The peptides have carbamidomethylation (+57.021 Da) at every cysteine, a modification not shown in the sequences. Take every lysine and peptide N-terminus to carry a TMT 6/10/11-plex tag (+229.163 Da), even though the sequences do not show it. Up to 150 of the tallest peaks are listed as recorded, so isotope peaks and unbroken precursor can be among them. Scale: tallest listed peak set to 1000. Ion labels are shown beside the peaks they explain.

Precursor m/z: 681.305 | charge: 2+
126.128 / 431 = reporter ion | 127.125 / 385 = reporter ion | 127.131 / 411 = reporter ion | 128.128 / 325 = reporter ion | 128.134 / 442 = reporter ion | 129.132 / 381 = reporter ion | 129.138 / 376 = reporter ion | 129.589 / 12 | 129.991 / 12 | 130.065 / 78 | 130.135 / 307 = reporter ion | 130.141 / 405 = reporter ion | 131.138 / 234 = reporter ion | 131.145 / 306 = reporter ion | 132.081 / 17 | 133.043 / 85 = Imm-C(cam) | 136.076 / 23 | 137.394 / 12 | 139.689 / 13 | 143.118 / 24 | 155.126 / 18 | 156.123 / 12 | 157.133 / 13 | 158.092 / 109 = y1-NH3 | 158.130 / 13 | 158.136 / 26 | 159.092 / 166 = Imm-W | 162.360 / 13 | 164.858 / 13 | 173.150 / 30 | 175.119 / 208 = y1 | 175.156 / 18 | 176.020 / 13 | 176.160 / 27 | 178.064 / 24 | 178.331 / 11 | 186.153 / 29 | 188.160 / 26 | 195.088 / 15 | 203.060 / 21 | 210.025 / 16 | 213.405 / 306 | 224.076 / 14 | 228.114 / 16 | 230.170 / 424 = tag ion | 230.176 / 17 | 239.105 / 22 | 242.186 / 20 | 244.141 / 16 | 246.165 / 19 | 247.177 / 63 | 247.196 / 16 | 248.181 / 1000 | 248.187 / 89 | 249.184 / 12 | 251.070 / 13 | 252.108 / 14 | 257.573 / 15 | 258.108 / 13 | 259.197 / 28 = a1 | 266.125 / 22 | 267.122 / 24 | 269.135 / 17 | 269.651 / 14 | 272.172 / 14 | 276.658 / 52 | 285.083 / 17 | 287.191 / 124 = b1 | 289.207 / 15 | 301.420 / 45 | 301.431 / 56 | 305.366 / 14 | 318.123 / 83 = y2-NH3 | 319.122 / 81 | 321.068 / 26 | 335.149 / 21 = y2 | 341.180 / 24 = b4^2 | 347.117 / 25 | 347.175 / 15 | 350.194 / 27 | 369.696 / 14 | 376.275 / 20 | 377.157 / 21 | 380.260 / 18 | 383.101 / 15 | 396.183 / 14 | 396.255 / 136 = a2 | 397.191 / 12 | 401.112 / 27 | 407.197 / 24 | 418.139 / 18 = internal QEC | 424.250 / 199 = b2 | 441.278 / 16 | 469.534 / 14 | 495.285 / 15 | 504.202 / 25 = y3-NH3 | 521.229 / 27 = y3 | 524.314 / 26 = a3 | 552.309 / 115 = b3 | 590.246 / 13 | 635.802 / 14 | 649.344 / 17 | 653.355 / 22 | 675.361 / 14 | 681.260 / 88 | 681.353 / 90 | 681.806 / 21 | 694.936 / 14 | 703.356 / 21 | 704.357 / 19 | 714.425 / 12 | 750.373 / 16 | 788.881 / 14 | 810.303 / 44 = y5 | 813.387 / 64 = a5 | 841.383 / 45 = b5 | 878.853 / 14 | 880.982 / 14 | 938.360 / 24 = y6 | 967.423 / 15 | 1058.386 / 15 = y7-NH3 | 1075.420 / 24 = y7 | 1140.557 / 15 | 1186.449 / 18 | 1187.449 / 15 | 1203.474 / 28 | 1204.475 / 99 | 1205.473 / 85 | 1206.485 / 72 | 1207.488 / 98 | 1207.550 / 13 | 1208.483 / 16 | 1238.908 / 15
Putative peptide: GHQECWCR
Certainty: 99%
Backbone bonds with an ion: 7 of 7
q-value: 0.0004
Source protein: Geranylgeranyl transferase type-2 subunit alpha (Rabggta, Q9JHK4)
Organism: Mus musculus
Precursor neutral mass: 1360.595 Da
Order taken from the database: none

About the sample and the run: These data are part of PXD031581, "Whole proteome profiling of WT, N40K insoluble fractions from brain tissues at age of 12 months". Organism of origin: Mus musculus. Sample details: run type: fraction series; material: hippocampus; time: 12 months of age; extract: RIPA-insoluble fraction (8 M urea, 2% SDS); tmt mix: wild type and N40K transgenic; fraction: 29. Protein digestion was performed with trypsin. Run on Q Exactive HF, fragmented with HCD.